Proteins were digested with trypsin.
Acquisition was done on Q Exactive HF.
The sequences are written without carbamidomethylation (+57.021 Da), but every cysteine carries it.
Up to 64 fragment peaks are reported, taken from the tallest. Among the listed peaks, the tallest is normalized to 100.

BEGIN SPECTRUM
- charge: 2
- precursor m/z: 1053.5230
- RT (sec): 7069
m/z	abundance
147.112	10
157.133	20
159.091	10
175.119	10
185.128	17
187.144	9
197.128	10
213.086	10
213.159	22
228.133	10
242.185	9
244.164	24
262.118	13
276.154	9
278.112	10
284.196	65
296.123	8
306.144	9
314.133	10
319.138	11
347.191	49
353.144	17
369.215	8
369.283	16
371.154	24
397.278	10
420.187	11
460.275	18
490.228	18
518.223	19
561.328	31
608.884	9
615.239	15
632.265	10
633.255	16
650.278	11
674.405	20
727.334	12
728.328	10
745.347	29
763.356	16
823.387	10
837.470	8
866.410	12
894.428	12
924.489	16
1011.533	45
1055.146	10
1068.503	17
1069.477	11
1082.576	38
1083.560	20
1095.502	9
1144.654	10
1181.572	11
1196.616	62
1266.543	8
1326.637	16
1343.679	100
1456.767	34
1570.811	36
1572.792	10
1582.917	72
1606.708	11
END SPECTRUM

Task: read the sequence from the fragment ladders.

Precursor m/z 1053.5230, charge 2+, neutral mass 2105.031 Da.

y ladder, starting at 19.018 for water plus a proton, read from the C-terminus:
y1 147.112: +128.094 = K
y2 276.154: +129.042 = E
y3 347.191: +71.037 = A
y4 460.275: +113.084 = L/I
y5 561.328: +101.053 = T
y6 674.405: +113.077 = L/I
y7 837.470: +163.065 = Y
y8 924.489: +87.019 = S
y9 1011.533: +87.044 = S
y10 1082.576: +71.043 = A
y11 1196.616: +114.040 = N
y12 1343.679: +147.063 = F
y13 1456.767: +113.088 = L/I
y14 1570.811: +114.044 = N
Interval from the last y ion to the full peptide (MH+): 535.23 = a gap, not read here

b series (read from the N-terminus; start 1.007, a proton):
b? 650.278: +649.271 = a gap, not read here
b? 763.356: +113.078 = L/I
b? 1095.502: +332.146 = a gap, not read here

Partial sequence: <gap 535.23>NLFNASSYLTLAEK. Mass does not tell L from I, so L stands for either.

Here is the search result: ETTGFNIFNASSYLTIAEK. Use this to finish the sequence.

535.23 Da is ETTGF, whose residues add up to 535.228.
Whole peptide: calculated 2105.032 Da, measured 2105.031.

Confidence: 99%
Fragment ions:
* 147.112 = y1 +K
* 276.154 = y2 +E
* 347.191 = y3 +A
* 460.275 = y4 +I
* 561.328 = y5 +T
* 674.405 = y6 +L
* 837.470 = y7 +Y
* 924.489 = y8 +S
* 1011.533 = y9 +S
* 1082.576 = y10 +A
* 1196.616 = y11 +N
* 1343.679 = y12 +F
* 1456.767 = y13 +I
* 1570.811 = y14 +N
* 650.278 = b6
* 763.356 = b7 +I
* 1095.502 = b10 +FNA
* 1326.637 = y12-NH3
* 213.086 = b2-H2O
* 314.133 = b3-H2O
* 371.154 = b4-H2O
* 518.223 = b5-H2O
* 632.265 = b6-H2O
* 633.255 = b6-NH3
* 745.347 = b7-H2O
* 157.133 = internal-IA-CO
* 185.128 = internal-IA
* 228.133 = internal-NI
* 262.118 = internal-FN
* 306.144 = internal-TGF
* 319.138 = internal-GFN
* 420.187 = internal-TGFN